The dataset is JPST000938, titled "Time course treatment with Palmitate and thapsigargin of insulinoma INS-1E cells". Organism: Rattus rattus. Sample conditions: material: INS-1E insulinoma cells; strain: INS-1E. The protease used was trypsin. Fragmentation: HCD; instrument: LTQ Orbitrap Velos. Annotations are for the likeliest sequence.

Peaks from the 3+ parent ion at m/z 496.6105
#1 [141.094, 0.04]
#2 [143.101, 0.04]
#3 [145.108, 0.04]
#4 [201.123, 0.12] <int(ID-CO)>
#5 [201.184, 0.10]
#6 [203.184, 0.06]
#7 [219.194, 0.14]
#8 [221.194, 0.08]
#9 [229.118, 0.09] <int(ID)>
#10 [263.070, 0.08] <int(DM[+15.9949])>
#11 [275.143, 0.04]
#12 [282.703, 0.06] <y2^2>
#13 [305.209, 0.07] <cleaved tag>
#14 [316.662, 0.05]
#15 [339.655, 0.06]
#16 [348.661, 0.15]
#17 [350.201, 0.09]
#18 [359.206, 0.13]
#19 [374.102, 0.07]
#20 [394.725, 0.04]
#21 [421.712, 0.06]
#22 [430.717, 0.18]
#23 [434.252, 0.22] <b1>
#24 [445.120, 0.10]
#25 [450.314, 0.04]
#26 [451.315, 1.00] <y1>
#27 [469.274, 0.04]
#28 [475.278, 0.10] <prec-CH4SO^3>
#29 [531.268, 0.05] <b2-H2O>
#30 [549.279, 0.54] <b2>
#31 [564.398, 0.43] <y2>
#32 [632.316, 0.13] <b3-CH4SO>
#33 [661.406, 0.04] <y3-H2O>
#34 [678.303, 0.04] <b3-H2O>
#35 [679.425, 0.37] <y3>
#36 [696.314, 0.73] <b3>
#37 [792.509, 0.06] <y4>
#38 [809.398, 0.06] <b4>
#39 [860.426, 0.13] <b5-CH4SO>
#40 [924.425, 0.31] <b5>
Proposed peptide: [+304.2054]-EDM[+15.9949]IDIK[+304.2054]
Match confidence: very high
Mods: an iTRAQ 8-plex tag on the N-terminus, oxidation on M3 and an iTRAQ 8-plex tag on K7; Chemical formula: C50[13C]14H110N14[15N]2O21S; Theoretical neutral mass: 1486.8163 Da; Error: -4.4 ppm; Explained intensity: 75%; Backbone bonds with an ion: 6 of 6; Order not shown by the fragments: none